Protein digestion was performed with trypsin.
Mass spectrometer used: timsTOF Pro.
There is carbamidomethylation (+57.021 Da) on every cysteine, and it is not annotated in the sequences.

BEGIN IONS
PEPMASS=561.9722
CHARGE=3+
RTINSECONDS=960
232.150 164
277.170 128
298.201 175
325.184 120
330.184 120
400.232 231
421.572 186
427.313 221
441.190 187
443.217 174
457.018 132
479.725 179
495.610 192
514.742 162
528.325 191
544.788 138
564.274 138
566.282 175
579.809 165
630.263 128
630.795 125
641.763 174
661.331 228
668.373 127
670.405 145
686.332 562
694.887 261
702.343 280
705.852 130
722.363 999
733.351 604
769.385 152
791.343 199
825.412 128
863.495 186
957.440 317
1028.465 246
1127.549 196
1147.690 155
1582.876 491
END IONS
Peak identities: 733.351 = y6, 686.332 = y12²⁺, 957.440 = y8, 1028.465 = y9, 1127.549 = y10, 514.742 = y9²⁺, 769.385 = y14-H2O²⁺, 564.274 = y10²⁺, 705.852 = b13²⁺
Likeliest peptide: KIAIMVASHNEDTVR
Estimated probability: 90%
Lower-ranked matches: none in contention
Modified residues: none
Explained intensity: 28%
Backbone bonds with an ion: 6 of 14
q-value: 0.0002